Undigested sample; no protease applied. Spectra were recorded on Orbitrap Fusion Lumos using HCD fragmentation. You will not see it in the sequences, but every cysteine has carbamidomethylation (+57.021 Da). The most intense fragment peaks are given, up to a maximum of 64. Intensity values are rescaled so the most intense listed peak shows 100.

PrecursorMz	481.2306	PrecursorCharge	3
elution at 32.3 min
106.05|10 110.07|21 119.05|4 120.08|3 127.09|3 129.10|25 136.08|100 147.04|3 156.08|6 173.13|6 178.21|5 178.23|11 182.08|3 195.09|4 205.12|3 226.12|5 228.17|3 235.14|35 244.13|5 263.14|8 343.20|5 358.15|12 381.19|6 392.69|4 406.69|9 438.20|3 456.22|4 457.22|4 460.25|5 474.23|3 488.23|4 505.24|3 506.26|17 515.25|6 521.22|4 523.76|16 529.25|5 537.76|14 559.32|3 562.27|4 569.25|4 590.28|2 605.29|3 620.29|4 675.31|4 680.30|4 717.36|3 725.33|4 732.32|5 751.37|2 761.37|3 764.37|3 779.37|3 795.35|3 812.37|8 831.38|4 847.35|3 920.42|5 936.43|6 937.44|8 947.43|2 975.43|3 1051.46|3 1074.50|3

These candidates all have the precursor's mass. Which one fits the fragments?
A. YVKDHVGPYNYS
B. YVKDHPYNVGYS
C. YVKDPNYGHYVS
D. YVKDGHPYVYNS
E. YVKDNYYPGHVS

C

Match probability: 0.99
Fragment assignments: {"Imm-Y": 136.08, "a2": 235.14, "Imm-H": 110.07, "b4": 506.26, "b9++": 537.76, "internal YGH": 358.15, "y1": 106.05, "b8": 937.44, "b2": 263.14, "y8": 936.43, "internal VKD": 343.20, "internal KD": 244.13, "b8-NH3": 920.42, "internal PNYGHY": 732.32, "b9-NH3++": 529.25, "internal YGHY": 521.22, "internal GH": 195.09, "internal PNYGH": 569.25, "y6": 725.33, "y5": 562.27, "internal GHYV": 457.22, "internal VK": 228.17, "y2": 205.12, "b6": 717.36, "y9": 1051.46, "y4": 505.24, "b9": 1074.50, "y10++": 590.28}